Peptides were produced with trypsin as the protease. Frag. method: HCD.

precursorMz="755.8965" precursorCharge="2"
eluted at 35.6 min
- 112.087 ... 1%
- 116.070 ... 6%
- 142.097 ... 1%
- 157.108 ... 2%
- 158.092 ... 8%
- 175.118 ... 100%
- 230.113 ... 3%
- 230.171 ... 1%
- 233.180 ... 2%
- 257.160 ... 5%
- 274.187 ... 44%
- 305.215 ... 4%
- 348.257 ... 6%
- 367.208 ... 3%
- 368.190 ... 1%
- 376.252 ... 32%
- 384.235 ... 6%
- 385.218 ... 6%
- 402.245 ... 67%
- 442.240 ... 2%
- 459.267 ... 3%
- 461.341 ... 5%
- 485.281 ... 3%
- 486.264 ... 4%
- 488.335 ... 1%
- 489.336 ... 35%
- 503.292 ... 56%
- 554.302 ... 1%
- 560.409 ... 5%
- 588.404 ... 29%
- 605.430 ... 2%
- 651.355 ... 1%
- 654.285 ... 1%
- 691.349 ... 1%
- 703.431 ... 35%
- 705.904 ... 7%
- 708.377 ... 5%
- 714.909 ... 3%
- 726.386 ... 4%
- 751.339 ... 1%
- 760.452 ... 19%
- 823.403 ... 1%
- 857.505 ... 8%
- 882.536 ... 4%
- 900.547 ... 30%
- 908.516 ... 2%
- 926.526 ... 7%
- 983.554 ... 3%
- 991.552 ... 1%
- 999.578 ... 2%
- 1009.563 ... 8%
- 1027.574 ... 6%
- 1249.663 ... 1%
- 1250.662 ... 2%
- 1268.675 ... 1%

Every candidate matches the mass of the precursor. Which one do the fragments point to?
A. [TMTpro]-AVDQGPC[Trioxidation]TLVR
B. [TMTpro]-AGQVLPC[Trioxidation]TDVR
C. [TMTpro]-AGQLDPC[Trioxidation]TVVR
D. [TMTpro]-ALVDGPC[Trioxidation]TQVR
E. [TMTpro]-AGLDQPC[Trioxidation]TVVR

[TMTpro]-ALVDGPC[Trioxidation]TQVR, candidate D. Match counts for b and y ions: 3 for A, 3 for B, 3 for C, 12 for D and 3 for E.

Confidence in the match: 0.90
Peak annotations:
* 112.087 = imm(R-NH3)
* 157.108 = y1-H2O
* 158.092 = y1-NH3
* 175.118 = y1
* 230.113 = internal-TQ
* 257.160 = y2-NH3
* 274.187 = y2
* 305.215 = whole tag
* 348.257 = a1
* 376.252 = b1
* 384.235 = y3-H2O
* 385.218 = y3-NH3
* 402.245 = y3
* 461.341 = a2
* 485.281 = y4-H2O
* 486.264 = y4-NH3
* 489.336 = b2
* 503.292 = y4
* 560.409 = a3
* 588.404 = b3
* 654.285 = y5
* 703.431 = b4
* 751.339 = y6
* 760.452 = b5
* 857.505 = b6